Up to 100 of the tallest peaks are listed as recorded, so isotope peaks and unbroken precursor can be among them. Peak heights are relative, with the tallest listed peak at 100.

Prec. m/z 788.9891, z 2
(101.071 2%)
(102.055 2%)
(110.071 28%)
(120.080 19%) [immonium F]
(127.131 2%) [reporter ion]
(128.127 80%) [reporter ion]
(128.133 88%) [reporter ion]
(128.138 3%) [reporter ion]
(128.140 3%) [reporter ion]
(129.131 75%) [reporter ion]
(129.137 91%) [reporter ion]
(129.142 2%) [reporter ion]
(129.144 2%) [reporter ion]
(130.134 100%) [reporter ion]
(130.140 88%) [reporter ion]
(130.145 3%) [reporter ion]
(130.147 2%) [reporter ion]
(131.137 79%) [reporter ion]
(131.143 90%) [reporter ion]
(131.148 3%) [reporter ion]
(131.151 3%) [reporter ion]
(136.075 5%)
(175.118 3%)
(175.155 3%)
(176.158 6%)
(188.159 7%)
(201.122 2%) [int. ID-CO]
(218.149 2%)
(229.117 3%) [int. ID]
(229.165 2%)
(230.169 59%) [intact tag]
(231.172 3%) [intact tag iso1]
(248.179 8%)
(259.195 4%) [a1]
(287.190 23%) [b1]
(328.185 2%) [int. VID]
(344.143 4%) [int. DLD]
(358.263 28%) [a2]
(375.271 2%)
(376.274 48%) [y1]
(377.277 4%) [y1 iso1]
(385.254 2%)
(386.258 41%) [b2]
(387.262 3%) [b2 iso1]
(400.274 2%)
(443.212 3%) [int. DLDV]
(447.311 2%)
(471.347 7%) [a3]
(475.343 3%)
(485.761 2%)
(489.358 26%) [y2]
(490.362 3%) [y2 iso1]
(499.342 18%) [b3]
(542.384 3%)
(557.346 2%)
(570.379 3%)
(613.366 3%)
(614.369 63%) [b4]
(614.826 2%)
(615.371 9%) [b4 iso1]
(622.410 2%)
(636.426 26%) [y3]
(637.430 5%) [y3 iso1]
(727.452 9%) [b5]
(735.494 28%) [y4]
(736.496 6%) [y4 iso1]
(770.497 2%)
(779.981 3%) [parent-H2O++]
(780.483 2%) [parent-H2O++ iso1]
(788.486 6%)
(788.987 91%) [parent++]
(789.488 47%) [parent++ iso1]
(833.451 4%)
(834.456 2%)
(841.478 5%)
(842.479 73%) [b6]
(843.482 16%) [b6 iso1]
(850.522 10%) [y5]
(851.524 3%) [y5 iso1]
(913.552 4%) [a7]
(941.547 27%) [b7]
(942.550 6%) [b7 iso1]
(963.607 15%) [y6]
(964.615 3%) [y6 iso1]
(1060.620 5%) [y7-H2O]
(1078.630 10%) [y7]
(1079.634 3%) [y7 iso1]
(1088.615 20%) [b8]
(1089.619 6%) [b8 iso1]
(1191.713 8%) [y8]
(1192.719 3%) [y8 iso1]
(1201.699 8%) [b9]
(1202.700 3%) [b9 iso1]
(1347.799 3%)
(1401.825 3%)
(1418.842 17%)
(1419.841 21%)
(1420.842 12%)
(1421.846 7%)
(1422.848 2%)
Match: (+229.16)-GVIDLDVFLK(+229.16) - high, 99%
Calculated mass: 1575.9642 Da
Mass error: -0.3 ppm
Explained intensity: 89%
Cleavages seen: 9 of 9
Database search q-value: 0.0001
Protein match: Tumor susceptibility gene 101 protein (TSG101, Q99816)
Species: Homo sapiens
Observed mass: 1575.964 Da

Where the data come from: Source species: Homo sapiens. The sample: strain: A549; material: cells; time: 3 days after transfection; medium: DMEM with 10% fetal calf serum; mixed conditions: siControl and siKMT9alpha knock-down, 4 replicates each. The enzyme used for digestion was trypsin. Instrument: Q Exactive; fragmentation: HCD.